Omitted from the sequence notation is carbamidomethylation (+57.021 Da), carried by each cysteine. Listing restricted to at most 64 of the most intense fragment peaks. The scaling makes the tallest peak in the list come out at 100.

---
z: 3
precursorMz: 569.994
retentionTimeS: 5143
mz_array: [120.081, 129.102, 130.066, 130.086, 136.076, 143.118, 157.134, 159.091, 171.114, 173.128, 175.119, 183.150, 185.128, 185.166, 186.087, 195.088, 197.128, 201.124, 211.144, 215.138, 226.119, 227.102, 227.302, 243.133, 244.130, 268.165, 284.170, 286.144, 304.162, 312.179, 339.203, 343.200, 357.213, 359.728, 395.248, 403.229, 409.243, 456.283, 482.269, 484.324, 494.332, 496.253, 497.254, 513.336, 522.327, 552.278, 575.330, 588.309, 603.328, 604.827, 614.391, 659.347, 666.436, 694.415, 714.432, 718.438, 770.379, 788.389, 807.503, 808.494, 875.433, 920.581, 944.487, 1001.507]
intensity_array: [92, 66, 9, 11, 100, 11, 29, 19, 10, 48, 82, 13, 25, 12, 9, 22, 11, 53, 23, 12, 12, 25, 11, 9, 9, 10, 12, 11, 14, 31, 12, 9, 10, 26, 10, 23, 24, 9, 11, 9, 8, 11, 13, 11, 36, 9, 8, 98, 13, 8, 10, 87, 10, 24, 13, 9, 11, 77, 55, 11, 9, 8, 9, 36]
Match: IPPTLITALEAGQVER (prob. 99%)
Modifications: none
Calculated monoisotopic mass: 1706.9567 Da
Intensity explained: 37%
Cleavages seen: 10 of 15
Species: Myxococcus xanthus
Measured neutral mass: 1706.960 Da
Matched peaks: 175.119 y1 | 183.150 a2 | 211.144 b2 | 286.144 y5-NH3 2+ | 304.162 y2 | 403.229 y3 | 409.243 b4 | 494.332 a5 | 522.327 b5 | 588.309 y5 | 659.347 y6 | 770.379 y7-H2O | 788.389 y7 | 807.503 b8 | 920.581 b9

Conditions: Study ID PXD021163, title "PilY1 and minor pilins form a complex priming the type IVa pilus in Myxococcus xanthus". The sample is from Myxococcus xanthus DK 1622. Recorded for this sample: strain: DK1622 derivative. The peptides come from proteins digested with trypsin. Instrument used: Q Exactive.